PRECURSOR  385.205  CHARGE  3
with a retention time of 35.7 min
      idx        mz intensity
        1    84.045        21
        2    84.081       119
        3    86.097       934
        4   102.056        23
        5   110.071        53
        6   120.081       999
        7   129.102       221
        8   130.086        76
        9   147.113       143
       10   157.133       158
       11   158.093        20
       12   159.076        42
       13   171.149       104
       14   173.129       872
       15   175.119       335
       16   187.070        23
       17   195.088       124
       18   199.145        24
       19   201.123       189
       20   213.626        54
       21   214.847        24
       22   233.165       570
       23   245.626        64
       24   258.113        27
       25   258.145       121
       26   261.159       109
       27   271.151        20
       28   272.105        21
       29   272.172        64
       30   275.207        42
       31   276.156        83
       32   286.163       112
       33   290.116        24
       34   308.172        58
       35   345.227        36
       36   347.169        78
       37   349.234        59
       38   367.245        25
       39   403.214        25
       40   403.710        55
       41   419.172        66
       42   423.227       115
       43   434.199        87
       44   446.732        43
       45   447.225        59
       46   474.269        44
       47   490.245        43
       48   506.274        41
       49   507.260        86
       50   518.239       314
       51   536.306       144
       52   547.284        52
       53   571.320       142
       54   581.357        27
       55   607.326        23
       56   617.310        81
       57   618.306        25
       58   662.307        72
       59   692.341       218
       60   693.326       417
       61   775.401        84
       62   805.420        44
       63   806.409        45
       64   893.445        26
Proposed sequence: ALGHLDLSGN[Deamidated]R 75%
Annotation: 175.119 = y1, 347.169 = y3, 434.199 = y4, 547.284 = y5, 662.307 = y6, 775.401 = y7, 607.326 = b6, 490.245 = b10++, 158.093 = y1-NH3, 157.133 = a2, 258.145 = int(LSG), 308.172 = int(LGH), 86.097 = immonium L/I, 110.071 = immonium H

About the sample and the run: The sample analysed here came from Homo sapiens. Recorded for this sample: material: depleted plasma; time: baseline; treatment: none (pre-treatment); clinical group: axial spondyloarthritis, responder. The proteins were cleaved with trypsin. Instrument of acquisition: Q Exactive HF.